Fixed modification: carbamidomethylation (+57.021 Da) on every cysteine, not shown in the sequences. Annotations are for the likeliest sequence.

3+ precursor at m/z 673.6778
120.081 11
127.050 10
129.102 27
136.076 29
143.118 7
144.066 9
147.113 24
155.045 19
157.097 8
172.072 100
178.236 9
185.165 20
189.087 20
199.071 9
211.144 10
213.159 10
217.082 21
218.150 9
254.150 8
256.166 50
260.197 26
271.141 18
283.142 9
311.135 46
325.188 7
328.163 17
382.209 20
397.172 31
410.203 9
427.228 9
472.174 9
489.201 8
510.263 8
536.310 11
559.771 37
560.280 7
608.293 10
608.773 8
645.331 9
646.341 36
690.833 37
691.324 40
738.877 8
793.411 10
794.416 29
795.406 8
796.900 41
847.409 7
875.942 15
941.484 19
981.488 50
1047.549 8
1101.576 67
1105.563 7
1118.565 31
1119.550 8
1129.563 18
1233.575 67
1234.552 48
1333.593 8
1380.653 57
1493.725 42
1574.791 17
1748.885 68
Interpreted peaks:
147.113 → y1
260.197 → y2
536.310 → y4
981.488 → y8
1118.565 → y9
559.771 → y9(2+)
1233.575 → y10
1380.653 → y11
690.833 → y11(2+)
1493.725 → y12
796.900 → y13(2+)
1748.885 → y15
172.072 → b2
271.141 → b3
328.163 → b4
427.228 → b5
129.102 → y1-H2O
608.293 → y10-H2O(2+)
608.773 → y10-NH3(2+)
1574.791 → y13-H2O
155.045 → b2-NH3
311.135 → b4-NH3
410.203 → b5-NH3
157.097 → internal VG
185.165 → internal VI-CO
213.159 → internal VI
256.166 → internal VGV
120.081 → imm F
Putative IDs:
1. GNVGVVIFN[Deamidated]HSDKDFEIK (99%)
PTMs: deamidation on N9; Theoretical neutral mass: 2018.0109 Da; Precursor mass error: +0.3 ppm; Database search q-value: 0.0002; Protein: Deoxyuridine 5'-triphosphate nucleotidohydrolase (LOC113499695, A0A7E5W6C9); Measured neutral mass: 2018.012 Da

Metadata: Species listed for the study: Spodoptera frugiperda and Trichoplusia ni. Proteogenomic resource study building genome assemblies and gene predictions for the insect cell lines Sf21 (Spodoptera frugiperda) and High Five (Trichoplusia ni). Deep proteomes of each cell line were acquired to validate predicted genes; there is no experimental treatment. Protein digestion was performed with trypsin. Multiply charged fragments may be listed at their singly charged m/z, since the data were charge-deconvoluted.